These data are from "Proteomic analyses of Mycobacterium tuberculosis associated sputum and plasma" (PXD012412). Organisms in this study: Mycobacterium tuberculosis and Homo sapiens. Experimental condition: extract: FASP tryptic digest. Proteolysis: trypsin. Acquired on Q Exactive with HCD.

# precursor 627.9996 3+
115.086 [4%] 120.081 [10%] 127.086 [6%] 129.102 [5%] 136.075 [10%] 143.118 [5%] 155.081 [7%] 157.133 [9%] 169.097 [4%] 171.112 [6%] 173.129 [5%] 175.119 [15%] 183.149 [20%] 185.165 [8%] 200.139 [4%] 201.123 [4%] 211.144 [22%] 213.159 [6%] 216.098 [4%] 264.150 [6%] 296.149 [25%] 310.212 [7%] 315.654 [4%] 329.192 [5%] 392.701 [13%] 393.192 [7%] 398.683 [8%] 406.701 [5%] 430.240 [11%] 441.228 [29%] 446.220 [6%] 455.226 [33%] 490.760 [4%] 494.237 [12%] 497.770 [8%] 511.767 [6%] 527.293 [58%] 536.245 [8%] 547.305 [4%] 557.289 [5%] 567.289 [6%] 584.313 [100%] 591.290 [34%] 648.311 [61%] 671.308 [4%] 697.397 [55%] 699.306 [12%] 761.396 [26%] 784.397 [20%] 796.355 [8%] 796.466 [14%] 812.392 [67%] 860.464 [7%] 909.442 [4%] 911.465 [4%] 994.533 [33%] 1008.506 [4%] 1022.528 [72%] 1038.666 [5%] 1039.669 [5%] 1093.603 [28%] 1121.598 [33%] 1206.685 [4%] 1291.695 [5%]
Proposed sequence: TYRDYLPLVLGPTAM[Oxidation]R
Estimated probability: 0.99
Monoisotopic mass: 1880.9819 Da | Error: -2.6 ppm | Explained intensity: 85% | Backbone bonds with an ion: 11 of 15 | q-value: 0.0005 | Protein: Myeloperoxidase (MPO, P05164) | Residues: 458-473 | Taxon: Homo sapiens | Neutral mass: 1880.977 Da | Peptide ends: one end was not made by the enzyme | Order not shown by the fragments: T1-D4, A14-M15
Fragment annotation:
115.086 [4%][n/a] 120.081 [10%][n/a] 127.086 [6%][internal GP-28] 129.102 [5%][n/a] 136.075 [10%][immonium Y] 143.118 [5%][internal LG-28] 155.081 [7%][internal GP] 157.133 [9%][n/a] 169.097 [4%][n/a] 171.112 [6%][internal LG] 173.129 [5%][n/a] 175.119 [15%][y1] 183.149 [20%][internal LP-28] 185.165 [8%][internal LV-28] 200.139 [4%][n/a] 201.123 [4%][n/a] 211.144 [22%][internal LP] 213.159 [6%][internal LV] 216.098 [4%][n/a] 264.150 [6%][y5-64^2+] 296.149 [25%][y5^2+] 310.212 [7%][internal PLV] 315.654 [4%][y6-18^2+] 329.192 [5%][y3-64] 392.701 [13%][n/a] 393.192 [7%][y3] 398.683 [8%][n/a] 406.701 [5%][b6^2+] 430.240 [11%][y4-64] 441.228 [29%][n/a] 446.220 [6%][b7-18^2+] 455.226 [33%][b7^2+] 490.760 [4%][n/a] 494.237 [12%][y4] 497.770 [8%][n/a] 511.767 [6%][b8^2+] 527.293 [58%][y10-17^2+] 536.245 [8%][b4] 547.305 [4%][n/a] 557.289 [5%][n/a] 567.289 [6%][n/a] 584.313 [100%][y6-64] 591.290 [34%][y5] 648.311 [61%][y6] 671.308 [4%][a5] 697.397 [55%][y7-64] 699.306 [12%][b5] 761.396 [26%][y7] 784.397 [20%][a6] 796.355 [8%][n/a] 796.466 [14%][y8-64] 812.392 [67%][b6] 860.464 [7%][y8] 909.442 [4%][b7] 911.465 [4%][n/a] 994.533 [33%][a8] 1008.506 [4%][n/a] 1022.528 [72%][b8] 1038.666 [5%][n/a] 1039.669 [5%][n/a] 1093.603 [28%][a9] 1121.598 [33%][b9] 1206.685 [4%][n/a] 1291.695 [5%][b11]